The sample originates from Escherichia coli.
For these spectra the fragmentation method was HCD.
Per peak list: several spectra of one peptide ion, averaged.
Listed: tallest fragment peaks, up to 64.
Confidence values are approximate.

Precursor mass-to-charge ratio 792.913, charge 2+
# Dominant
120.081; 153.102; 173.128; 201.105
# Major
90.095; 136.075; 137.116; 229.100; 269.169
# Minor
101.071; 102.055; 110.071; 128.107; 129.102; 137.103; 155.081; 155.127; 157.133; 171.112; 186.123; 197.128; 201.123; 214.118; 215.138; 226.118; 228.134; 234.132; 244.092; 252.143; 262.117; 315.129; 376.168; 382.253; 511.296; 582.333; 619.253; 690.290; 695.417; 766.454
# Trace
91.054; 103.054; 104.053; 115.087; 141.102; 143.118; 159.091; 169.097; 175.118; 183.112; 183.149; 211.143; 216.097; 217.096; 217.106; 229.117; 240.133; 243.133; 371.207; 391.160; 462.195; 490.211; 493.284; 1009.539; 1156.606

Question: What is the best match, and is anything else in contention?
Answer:
1. TVPMFNEALAELNK(+8) (near certain)

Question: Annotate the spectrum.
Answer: 102.055 = E immonium; 104.053 = M immonium; 120.081 = F immonium; 137.116 = y1-H2O+; 155.127 = y1+; 173.128 = a2+; 183.112 = b2-H2O+; 201.123 = b2+; 252.143 = y2-NH3+; 269.169 = y2+; 315.129 = int. NEA; 376.168 = int. PMF; 382.253 = y3+; 391.160 = int. FNE; 462.195 = int. FNEA; 490.211 = int. PMFN; 493.284 = y4-H2O+; 511.296 = y4+; 582.333 = y5+; 619.253 = int. PMFNE; 690.290 = int. PMFNEA; 695.417 = y6+; 766.454 = y7+; 1009.539 = y9+; 1156.606 = y10+